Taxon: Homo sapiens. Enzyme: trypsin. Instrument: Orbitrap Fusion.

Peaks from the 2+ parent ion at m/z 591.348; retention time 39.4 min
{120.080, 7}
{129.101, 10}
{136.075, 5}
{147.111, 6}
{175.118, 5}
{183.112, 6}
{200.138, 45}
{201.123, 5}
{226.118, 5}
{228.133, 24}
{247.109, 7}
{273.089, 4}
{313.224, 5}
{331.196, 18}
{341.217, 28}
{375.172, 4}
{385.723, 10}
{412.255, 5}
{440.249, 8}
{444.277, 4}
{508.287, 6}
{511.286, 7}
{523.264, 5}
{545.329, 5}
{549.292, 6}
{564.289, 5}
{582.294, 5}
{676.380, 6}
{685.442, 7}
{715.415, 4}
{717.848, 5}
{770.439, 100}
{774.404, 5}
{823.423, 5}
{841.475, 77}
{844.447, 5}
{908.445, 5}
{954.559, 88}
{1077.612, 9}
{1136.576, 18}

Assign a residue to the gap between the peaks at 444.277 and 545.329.
The gap is 101.052, which matches threonine (T), residue mass 101.048.

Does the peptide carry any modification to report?
No, none to report.

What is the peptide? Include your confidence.
1) NLLAPQTLPSK	almost certain, 99%

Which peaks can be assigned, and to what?
129.101 -> y1-H2O, 147.111 -> y1, 200.138 -> a2, 226.118 -> PQ internal, 228.133 -> b2, 313.224 -> a3, 331.196 -> y3, 341.217 -> b3, 385.723 -> y7++, 412.255 -> b4, 440.249 -> PQTL internal, 444.277 -> y4, 545.329 -> y5, 770.439 -> y7, 841.475 -> y8, 954.559 -> y9